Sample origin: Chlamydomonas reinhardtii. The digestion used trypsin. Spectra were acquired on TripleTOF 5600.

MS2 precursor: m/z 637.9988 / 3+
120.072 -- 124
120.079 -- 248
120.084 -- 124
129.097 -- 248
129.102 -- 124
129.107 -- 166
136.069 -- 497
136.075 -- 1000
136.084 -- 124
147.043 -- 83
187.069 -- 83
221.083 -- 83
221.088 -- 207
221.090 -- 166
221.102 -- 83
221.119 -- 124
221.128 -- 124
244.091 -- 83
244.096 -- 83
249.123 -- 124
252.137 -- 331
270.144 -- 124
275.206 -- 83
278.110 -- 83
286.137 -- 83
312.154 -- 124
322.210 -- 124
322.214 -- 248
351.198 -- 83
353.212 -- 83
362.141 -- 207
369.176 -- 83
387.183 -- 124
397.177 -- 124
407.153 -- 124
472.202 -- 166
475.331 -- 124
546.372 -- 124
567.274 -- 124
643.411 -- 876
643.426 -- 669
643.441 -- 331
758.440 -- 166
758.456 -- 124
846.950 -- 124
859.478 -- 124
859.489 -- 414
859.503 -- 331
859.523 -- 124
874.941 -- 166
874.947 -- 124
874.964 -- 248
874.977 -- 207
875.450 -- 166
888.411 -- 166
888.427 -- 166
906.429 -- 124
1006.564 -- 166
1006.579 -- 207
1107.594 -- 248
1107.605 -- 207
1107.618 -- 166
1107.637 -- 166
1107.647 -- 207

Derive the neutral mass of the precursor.
Multiplying (m/z − 1.00728) by 3 gives a neutral mass of 1910.975 Da.

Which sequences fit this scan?
YGGELDGLTFTDPATVKK (prob. 99%)

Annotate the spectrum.
imm. F = 120.079, y1-H2O = 129.102, imm. Y = 136.075, b2 = 221.090, int GGE = 244.091, int PAT = 270.144, y2 = 275.206, b3 = 278.110, y6 2+ = 322.210, b4 = 407.153, y4 = 475.331, y5 = 546.372, y6 = 643.411, y7 = 758.440, y8 = 859.489, y17 2+ = 874.964, b9-H2O = 888.411, b9 = 906.429, y9 = 1006.564, y10 = 1107.605

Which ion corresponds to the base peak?
m/z 136.075 is due to imm. Y, that is, the immonium ion of tyrosine.

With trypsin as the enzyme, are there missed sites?
After K17; 1 in total.

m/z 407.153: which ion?
Assignment for m/z 407.153: b4, i.e. the first 4 residues (YGGE), charge 1+.